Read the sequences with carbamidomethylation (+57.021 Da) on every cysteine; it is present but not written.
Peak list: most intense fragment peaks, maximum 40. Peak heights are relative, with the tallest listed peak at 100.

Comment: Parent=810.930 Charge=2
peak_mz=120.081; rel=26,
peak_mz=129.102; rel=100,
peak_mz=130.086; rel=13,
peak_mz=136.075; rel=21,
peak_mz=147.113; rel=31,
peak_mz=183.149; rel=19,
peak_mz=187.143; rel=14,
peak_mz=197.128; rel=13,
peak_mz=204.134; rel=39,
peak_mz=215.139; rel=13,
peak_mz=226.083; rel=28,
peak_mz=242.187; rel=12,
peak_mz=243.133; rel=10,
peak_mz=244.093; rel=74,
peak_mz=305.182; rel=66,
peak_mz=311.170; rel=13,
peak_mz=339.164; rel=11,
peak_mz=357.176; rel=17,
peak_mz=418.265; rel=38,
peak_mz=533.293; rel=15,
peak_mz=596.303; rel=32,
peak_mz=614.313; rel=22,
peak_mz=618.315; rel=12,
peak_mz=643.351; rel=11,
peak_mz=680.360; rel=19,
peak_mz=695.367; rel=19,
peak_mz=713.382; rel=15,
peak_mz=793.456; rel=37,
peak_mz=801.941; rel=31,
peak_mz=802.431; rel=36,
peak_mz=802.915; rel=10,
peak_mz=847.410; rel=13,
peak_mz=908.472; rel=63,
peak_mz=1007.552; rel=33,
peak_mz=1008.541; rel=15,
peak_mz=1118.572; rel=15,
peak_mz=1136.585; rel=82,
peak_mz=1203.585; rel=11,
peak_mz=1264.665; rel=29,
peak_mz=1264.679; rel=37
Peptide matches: {"ENIKEVN[Deamidated]IFDITGK": "98%"}
Mods: deamidation on N7
Molecular formula: C72H117N17O25
Intensity explained: 74%
Backbone bonds with an ion: 11 of 13
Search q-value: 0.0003
Precursor neutral mass: 1619.845 Da
Residues whose order the peaks leave open: E1-N2, N7-I8
Ion assignments: immonium F 120.081, y(1)-H2O 129.102, y(1)-NH3 130.086, y(1) 147.113, int IT-CO 187.143, int IT-H2O 197.128, y(2) 204.134, int IT 215.139, b(2)-H2O 226.083, int IK 242.187, b(2) 244.093, y(3) 305.182, b(3)-H2O 339.164, b(3) 357.176, y(4) 418.265, y(5) 533.293, b(5)-H2O 596.303, b(5) 614.313, y(6) 680.360, b(6)-H2O 695.367, b(6) 713.382, y(8) 908.472, y(10)-H2O 1118.572, y(10) 1136.585, b(10) 1203.585, y(11) 1264.679

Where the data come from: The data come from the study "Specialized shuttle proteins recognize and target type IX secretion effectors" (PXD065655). Sample species: Flavobacterium johnsoniae. Sample conditions: strain: CJ1827 (streptomycin-resistant derivative of ATCC 17061); material: cell lysate; medium: Casitone Yeast Extract (CYE); extract: anti-GFP co-immunoprecipitation after DSSO cross-linking. Proteins were cut into peptides with trypsin. The measurements were made on Q Exactive Plus. Fragment m/z values are singly charged equivalents where a charge could be assigned, and as recorded otherwise.